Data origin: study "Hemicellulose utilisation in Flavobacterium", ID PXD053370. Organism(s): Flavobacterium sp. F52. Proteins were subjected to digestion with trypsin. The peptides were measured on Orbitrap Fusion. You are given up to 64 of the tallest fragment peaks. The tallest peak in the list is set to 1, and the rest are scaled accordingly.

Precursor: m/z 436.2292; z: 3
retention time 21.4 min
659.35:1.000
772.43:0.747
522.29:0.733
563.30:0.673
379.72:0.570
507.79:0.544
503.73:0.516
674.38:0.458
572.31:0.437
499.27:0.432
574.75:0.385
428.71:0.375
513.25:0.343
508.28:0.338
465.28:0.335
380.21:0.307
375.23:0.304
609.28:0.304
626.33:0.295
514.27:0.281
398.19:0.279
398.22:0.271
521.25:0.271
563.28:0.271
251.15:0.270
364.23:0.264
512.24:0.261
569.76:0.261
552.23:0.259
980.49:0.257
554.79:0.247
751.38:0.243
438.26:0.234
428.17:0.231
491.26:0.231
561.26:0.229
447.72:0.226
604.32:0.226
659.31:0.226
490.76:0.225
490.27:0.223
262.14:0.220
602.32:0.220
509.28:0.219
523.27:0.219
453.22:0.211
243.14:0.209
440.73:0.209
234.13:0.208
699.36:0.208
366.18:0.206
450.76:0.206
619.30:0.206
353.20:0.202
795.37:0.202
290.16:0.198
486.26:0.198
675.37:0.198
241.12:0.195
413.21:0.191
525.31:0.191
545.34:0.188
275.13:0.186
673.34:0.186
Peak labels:
  262.14 y2
  375.23 y3
  522.29 y4
  659.35 y5
  772.43 y6
  450.76 y7(2+)
  507.79 y8(2+)
  572.31 y9(2+)
  523.27 b8(2+)
  499.27 y8-NH3(2+)
  563.30 y9-H2O(2+)
  514.27 b8-H2O(2+)
  398.22 internal LHF
Top hit: YENKLHFLDK
Probability correct: 0.99
Mods: none; Monoisotopic mass: 1305.6717 Da; Error: -4.6 ppm; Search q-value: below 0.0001; Order taken from the database: D9-K10